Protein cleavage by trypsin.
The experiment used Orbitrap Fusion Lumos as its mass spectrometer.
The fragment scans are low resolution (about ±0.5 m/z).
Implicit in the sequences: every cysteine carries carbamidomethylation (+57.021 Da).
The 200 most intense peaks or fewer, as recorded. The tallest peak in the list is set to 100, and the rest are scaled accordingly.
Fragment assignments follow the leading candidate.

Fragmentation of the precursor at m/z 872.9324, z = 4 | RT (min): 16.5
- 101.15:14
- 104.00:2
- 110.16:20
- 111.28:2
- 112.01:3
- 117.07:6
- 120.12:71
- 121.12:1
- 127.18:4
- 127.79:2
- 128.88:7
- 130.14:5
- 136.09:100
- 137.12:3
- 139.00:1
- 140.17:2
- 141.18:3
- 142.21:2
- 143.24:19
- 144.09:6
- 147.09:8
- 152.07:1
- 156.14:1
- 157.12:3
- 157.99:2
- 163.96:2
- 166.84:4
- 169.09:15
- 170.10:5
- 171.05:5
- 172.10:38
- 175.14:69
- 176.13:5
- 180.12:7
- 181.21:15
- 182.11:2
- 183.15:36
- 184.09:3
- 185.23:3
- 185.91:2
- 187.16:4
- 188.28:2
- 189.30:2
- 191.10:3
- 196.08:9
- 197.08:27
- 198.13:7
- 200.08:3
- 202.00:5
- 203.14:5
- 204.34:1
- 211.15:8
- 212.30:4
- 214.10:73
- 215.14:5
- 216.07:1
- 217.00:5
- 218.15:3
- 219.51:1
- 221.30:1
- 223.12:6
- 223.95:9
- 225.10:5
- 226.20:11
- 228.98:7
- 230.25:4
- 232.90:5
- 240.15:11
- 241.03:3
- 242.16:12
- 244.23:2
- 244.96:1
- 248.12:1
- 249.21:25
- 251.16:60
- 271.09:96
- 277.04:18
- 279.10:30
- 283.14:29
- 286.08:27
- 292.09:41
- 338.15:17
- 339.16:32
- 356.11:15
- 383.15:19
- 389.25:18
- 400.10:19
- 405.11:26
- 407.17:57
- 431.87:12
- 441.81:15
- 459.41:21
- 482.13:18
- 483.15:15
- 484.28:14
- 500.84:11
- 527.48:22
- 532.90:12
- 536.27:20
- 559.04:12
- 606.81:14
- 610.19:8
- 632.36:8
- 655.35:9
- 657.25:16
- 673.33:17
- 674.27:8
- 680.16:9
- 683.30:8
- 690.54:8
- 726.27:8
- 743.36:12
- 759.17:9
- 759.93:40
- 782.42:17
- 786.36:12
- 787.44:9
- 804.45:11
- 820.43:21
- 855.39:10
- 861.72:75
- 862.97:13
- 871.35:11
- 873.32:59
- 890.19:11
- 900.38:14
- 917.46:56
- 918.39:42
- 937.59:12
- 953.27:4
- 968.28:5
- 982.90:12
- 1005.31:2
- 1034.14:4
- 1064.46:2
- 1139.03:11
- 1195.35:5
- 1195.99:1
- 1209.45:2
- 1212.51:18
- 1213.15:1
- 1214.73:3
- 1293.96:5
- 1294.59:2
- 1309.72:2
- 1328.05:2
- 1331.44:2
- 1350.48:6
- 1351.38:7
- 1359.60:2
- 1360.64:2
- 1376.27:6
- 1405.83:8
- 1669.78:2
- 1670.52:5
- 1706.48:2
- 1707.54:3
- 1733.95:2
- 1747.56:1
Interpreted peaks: 175.14 -> y1 +R | 389.25 -> y3 +VD | 536.27 -> y4 +F | 673.33 -> y5 +H | 820.43 -> y6 +F | 917.46 -> y7 +P | 459.41 -> y7++ | 1064.46 -> y8 +F | 532.90 -> y8++ | 861.72 -> y13++ | 982.90 -> y15++ +QD | 214.10 -> b2 +VN | 271.09 -> b3 +G | 157.12 -> y1-H2O | 196.08 -> b2-H2O | 197.08 -> b2-NH3 | 482.13 -> b5-NH3 | 900.38 -> y7-NH3 or y21+++ | 104.00 -> immonium M | 110.16 -> immonium H | 120.12 -> immonium F | 136.09 -> immonium Y | 674.27 -> y5 iso1
Candidate sequences:
- VNGIDYQLYFPITQDREQLMFPFHFVDR | confident, 99%
Mass error: -0.5 ppm
Backbone bonds with an ion: 11 of 27
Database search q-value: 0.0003
Residues whose order the peaks leave open: V1-N2, I4-T13, Q14-D15, R16-M20, V26-D27